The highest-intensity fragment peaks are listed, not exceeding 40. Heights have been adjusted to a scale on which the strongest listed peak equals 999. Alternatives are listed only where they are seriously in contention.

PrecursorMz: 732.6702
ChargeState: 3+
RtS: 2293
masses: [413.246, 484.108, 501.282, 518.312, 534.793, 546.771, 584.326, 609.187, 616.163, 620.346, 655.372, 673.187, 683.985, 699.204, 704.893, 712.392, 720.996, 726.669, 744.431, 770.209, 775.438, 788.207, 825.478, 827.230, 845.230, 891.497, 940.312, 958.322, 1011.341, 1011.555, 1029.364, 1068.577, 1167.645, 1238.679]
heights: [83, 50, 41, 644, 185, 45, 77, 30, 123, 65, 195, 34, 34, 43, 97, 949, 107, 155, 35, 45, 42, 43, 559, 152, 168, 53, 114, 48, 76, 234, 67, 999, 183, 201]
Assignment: AGSM[+15.9949]DNGDGIAVGWLGHPVFR + an aluminium ion in place of three protons (+23.958 Da) (site open) [0.90]
Observed mass: 2194.989 Da
Marked peaks: 518.31 y4, 655.37 y5, 712.39 y6, 825.48 y7, 413.25 y7++, 1011.56 y8, 1068.58 y9, 534.79 y9++, 1167.65 y10, 584.33 y10++, 1238.68 y11, 704.89 y13++, 616.16 b6, 673.19 b7, 788.21 b8, 845.23 b9, 958.32 b10, 1029.36 b11, 501.28 y4-NH3, 484.11 b5-H2O, 609.19 b7-CH4SO, 770.21 b8-H2O, 827.23 b9-H2O, 940.31 b10-H2O, 1011.34 b11-H2O, 726.67 precursor-H2O+++

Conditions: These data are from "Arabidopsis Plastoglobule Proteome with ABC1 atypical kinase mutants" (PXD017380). The sample was taken from Arabidopsis thaliana. Experimental condition: strain: Col-0; time: 2.5 weeks growth; medium: soil, 16 hour photoperiod. Digestion enzyme: trypsin. Instrument of acquisition: Q Exactive.